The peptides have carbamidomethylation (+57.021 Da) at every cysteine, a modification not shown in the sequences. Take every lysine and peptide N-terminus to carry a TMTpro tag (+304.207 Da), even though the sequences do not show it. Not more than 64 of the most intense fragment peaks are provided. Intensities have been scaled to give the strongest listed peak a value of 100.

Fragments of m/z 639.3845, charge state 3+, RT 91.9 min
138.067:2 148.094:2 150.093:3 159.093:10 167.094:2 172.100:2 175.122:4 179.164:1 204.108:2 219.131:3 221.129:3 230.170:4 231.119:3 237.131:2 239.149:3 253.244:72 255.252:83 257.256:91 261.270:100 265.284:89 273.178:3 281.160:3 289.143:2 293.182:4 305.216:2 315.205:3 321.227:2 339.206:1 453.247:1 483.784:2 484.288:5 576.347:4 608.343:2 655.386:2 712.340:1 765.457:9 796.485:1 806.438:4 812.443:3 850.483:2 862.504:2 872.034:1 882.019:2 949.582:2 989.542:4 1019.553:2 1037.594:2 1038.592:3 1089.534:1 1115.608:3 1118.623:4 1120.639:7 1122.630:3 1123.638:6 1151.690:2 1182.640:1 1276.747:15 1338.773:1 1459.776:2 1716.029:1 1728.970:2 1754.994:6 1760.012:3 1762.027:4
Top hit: DKDALWQK - high
Calculated monoisotopic mass: 1915.1349 Da | Mass error: -1.7 ppm | Matched intensity: 6% | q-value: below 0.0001 | Precursor neutral mass: 1915.132 Da | Residues the ladder does not order: D1-D3, A4-L5, W6-K8
Annotation: imm. W 159.093; intact tag 305.216; b3++ 484.288; b5++ 576.347; y3+ 765.457; y5+ 949.582; b5+ 1151.690

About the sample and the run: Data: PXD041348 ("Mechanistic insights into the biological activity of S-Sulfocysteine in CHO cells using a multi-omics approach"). The sample was taken from Cricetulus griseus. Recorded for this sample: run type: fraction series; strain: CHO-K1 GS; material: cells; extract: tryptic peptides, high pH reversed-phase fraction; fraction: fraction 3. Proteolysis was carried out with trypsin. Spectra were acquired on timsTOF Pro.